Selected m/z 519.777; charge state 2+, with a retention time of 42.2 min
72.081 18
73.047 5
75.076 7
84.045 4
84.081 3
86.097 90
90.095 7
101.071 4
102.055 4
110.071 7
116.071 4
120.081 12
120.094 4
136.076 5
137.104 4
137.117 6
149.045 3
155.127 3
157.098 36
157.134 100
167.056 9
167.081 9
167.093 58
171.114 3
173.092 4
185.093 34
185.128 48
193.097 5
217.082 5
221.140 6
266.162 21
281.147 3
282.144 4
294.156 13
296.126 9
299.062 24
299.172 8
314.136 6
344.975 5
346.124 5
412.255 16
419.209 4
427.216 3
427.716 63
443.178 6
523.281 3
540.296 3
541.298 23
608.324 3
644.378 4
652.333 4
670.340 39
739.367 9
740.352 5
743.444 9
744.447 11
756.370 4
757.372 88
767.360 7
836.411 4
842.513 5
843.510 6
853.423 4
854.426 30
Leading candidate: ALPSEELNR(+10.01) (prob. 0.99)
Mods: a heavy SILAC label on R9; Formula: C37[13C]6H73N9[15N]4O16; Calculated monoisotopic mass: 1037.5381 Da; Intensity explained: 68%; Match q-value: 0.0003; From protein: Eukaryotic translation initiation factor 4 gamma 1 (EIF4G1, Q04637); Protein's organism: Homo sapiens; Stretches of unproven order: A1-L2
Explained peaks: [(84.05, "imm. E-H2O"), (86.10, "imm. L/I"), (102.06, "imm. E"), (157.10, "internal-PS-CO"), (157.13, "a2"), (167.08, "internal-PS-H2O"), (185.09, "internal-PS"), (185.13, "b2"), (217.08, "internal-SE"), (282.14, "y2-NH3"), (296.13, "internal-PSE-H2O"), (299.17, "y2"), (314.14, "internal-PSE"), (346.12, "internal-SEE"), (412.26, "y3"), (427.22, "internal-LPSE"), (427.72, "y7 2+"), (443.18, "internal-PSEE"), (523.28, "y4-H2O"), (541.30, "y4"), (652.33, "y5-H2O"), (670.34, "y5"), (739.37, "y6-H2O"), (740.35, "y6-NH3"), (757.37, "y6"), (836.41, "b8-H2O"), (854.43, "b8")]

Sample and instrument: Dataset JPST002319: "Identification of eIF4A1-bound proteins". The sample material stems from Homo sapiens. Conditions of this sample: strain: HEK293; material: cells; extract: streptavidin pulldown; silac mix: light naive cells vs heavy SBP-tagged eIF4A1-expressing cells. Cleaved with trypsin. Recorded on Q Exactive.